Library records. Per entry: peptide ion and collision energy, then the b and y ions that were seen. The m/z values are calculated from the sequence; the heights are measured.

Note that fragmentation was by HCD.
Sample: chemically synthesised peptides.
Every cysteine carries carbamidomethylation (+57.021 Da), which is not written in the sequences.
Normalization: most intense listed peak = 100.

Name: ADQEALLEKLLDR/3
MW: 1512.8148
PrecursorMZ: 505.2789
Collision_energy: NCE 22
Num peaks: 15
175.119 2 y1
187.071 35 b2
315.130 11 b3
322.708 2 y5(2+)
387.229 4 y6(2+)
403.230 7 y3
443.771 15 y7(2+)
444.173 7 b4
500.314 13 y8(2+)
516.314 4 y4
535.832 41 y9(2+)
600.353 70 y10(2+)
628.294 2 b6
664.383 100 y11(2+)
721.896 33 y12(2+)

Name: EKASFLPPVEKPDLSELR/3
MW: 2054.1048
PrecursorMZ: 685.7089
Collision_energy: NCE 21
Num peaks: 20
258.145 11 b2
288.203 13 y2
329.182 13 b3
415.224 7 y7(2+)
416.214 4 b4
479.272 2 y8(2+)
563.282 4 b5
613.843 4 b11(2+)
617.362 4 y5
641.854 2 y11(2+)
676.366 22 b6
690.380 100 y12(2+)
746.922 22 y13(2+)
820.456 18 y14(2+)
829.441 22 y7
863.972 33 y15(2+)
884.462 9 b16(2+)
899.491 71 y16(2+)
969.540 2 b9
1098.583 4 b10

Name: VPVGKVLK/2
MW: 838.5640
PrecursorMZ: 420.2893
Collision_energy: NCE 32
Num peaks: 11
147.113 8 y1
197.128 16 b2
260.197 5 y2
322.229 2 y6(2+)
359.265 5 y3
370.755 100 y7(2+)
481.313 9 b5
487.360 2 y4
544.382 42 y5
643.450 40 y6
740.503 27 y7

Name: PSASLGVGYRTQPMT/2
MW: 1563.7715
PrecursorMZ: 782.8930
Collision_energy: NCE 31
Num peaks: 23
120.066 12 y1
185.092 41 b2
251.106 25 y2
256.129 32 b3
343.161 52 b4
348.159 64 y3
456.245 15 b5
476.217 15 y4
513.267 16 b6
609.317 19 b12(2+)
612.335 15 b7
657.844 12 b13(2+)
723.364 28 b14(2+)
733.366 15 y6
896.429 14 y7
953.451 90 y8
1052.519 32 y9
1109.541 100 y10
1217.627 37 b12
1222.625 25 y11
1309.657 29 y12
1380.694 23 y13
1467.726 22 y14

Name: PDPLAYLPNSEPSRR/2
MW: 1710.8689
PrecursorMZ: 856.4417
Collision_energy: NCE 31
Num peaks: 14
175.119 5 y1
213.087 3 b2
310.140 1 b3
423.224 2 b4
494.261 2 b5
515.305 4 y4
609.815 1 y10(2+)
645.333 1 y11(2+)
657.324 3 b6
750.402 100 y13(2+)
770.408 2 b7
942.475 5 y8
1055.559 1 y9
1218.623 1 y10

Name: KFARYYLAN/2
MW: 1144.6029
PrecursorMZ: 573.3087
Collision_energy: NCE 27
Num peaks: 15
133.061 30 y1
204.098 16 y2
276.171 5 b2
317.182 6 y3
415.221 12 b6(2+)
471.763 61 b7(2+)
503.309 5 b4
507.282 100 b8(2+)
666.372 3 b5
799.410 2 y6
829.436 16 b6
870.447 21 y7
942.520 25 b7
1013.557 21 b8
1017.515 36 y8

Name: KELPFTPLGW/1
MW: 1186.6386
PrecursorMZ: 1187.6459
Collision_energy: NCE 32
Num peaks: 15
205.097 4 y1
258.145 7 b2
262.119 11 y2
371.229 28 b3
375.203 5 y3
468.282 8 b4
472.255 100 y4
573.303 28 y5
615.350 15 b5
716.398 73 b6
813.451 6 b7
817.424 37 y7
926.535 16 b8
930.508 15 y8
983.556 10 b9

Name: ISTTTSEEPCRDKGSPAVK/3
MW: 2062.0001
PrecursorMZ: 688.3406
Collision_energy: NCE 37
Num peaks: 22
147.113 44 y1
201.123 63 b2
246.181 49 y2
302.171 5 b3
317.218 9 y3
414.271 90 y4
479.277 4 y9(2+)
501.303 15 y5
558.325 23 y6
607.819 70 y11(2+)
672.340 28 y12(2+)
686.420 28 y7
736.862 30 y13(2+)
780.378 79 y14(2+)
781.859 9 b14(2+)
830.902 100 y15(2+)
881.425 82 y16(2+)
931.949 67 y17(2+)
975.465 99 y18(2+)
1214.631 43 y11
1343.674 5 y12
1559.748 6 y14

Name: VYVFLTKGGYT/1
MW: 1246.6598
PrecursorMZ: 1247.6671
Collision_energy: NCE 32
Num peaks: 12
263.139 84 b2
362.207 100 b3
509.276 25 b4
525.267 49 y5
622.360 12 b5
626.314 33 y6
723.408 7 b6
739.398 13 y7
886.467 10 y8
908.524 13 b8
965.545 15 b9
1128.609 7 b10

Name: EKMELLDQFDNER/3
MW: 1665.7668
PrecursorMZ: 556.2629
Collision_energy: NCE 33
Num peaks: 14
175.119 28 y1
258.145 11 b2
304.162 8 y2
340.654 8 y5(2+)
418.204 55 y3
518.228 5 b4
533.231 100 y4
631.312 23 b5
680.300 95 y5
744.396 10 b6
808.358 30 y6
859.423 10 b7
923.385 37 y7
987.482 5 b8

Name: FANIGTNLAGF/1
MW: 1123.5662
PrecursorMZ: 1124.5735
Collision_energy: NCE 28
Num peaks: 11
294.145 15 y3
333.156 97 b3
446.240 33 b4
503.261 20 b5
604.309 39 b6
622.320 28 y6
679.341 25 y7
718.352 40 b7
792.425 30 y8
831.436 100 b8
902.473 45 b9

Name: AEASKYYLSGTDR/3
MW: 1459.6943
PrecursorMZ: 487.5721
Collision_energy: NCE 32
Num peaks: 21
175.119 27 y1
201.087 48 b2
268.127 3 y5(2+)
272.124 4 b3
290.146 3 y2
359.156 2 b4
391.194 9 y3
448.215 41 y4
487.251 4 b5
535.247 100 y5
551.780 10 y9(2+)
595.296 8 y10(2+)
630.815 13 y11(2+)
648.331 30 y6
650.314 10 b6
695.336 3 y12(2+)
811.394 33 y7
813.378 14 b7
926.462 1 b8
974.458 29 y8
1102.553 2 y9

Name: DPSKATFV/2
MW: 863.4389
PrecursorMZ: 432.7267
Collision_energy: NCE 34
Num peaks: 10
118.086 100 y1
213.087 26 b2
265.155 36 y2
300.119 12 b3
375.213 42 y7(2+)
428.214 6 b4
499.251 13 b5
600.299 33 b6
652.366 34 y6
747.367 14 b7

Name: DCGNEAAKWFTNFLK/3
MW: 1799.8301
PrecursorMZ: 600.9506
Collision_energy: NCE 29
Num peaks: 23
147.113 7 y1
260.197 4 y2
261.158 1 y4(2+)
276.065 20 b2
333.086 2 b3
407.265 2 y3
478.255 1 y7(2+)
521.308 3 y4
542.303 4 y8(2+)
576.172 2 b5
577.821 5 y9(2+)
613.340 11 y10(2+)
622.356 13 y5
647.209 1 b6
677.861 7 y11(2+)
718.246 2 b7
734.883 8 y12(2+)
763.394 100 y13(2+)
769.424 15 y6
843.409 3 y14(2+)
955.504 16 y7
1083.599 4 y8
1154.636 3 y9